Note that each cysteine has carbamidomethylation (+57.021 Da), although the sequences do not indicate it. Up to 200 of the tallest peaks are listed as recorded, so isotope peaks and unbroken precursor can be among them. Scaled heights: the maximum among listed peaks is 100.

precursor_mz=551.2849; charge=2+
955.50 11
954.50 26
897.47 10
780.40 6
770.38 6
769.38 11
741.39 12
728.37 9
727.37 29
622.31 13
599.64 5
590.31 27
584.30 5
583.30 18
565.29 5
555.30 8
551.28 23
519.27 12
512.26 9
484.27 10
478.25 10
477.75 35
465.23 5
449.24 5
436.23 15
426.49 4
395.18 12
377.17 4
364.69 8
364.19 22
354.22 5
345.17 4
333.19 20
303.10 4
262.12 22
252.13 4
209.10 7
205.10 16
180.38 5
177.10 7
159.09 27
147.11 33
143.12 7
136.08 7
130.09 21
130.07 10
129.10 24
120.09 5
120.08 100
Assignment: FGGIHAWWK - very strong, 99%
Modifications: none
Chemical formula: C56H72N14O10
Bond coverage: 8 of 8
Order not fixed by the main ion series: none
Assignments: 120.08 = imm(F); 129.10 = y1-H2O; 130.09 = y1-NH3; 147.11 = y1; 159.09 = imm(W); 177.10 = a2; 205.10 = b2; 209.10 = internal-HA; 262.12 = b3; 333.19 = y2; 364.19 = y5++; 364.69 = y5++ isotope; 395.18 = internal-HAW; 449.24 = y7++; 477.75 = y8++; 478.25 = y8++ isotope; 484.27 = a5; 512.26 = b5; 519.27 = y3; 551.28 = p++; 555.30 = a6; 565.29 = b6-H2O; 583.30 = b6; 590.31 = y4; 727.37 = y5; 728.37 = y5 isotope; 741.39 = a7; 769.38 = b7; 770.38 = b7 isotope; 897.47 = y7; 954.50 = y8; 955.50 = y8 isotope

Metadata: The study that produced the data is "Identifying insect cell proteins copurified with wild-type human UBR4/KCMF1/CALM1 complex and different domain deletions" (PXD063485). The origin of the sample is Trichoplusia ni. Experimental condition: strain: High Five cells; material: purified recombinant human UBR4/KCMF1/CALM1 complex with copurified insect proteins; extract: HisTrap affinity and size-exclusion purification. Proteolysis was carried out with trypsin. Run on Orbitrap Exploris 480, fragmented with HCD.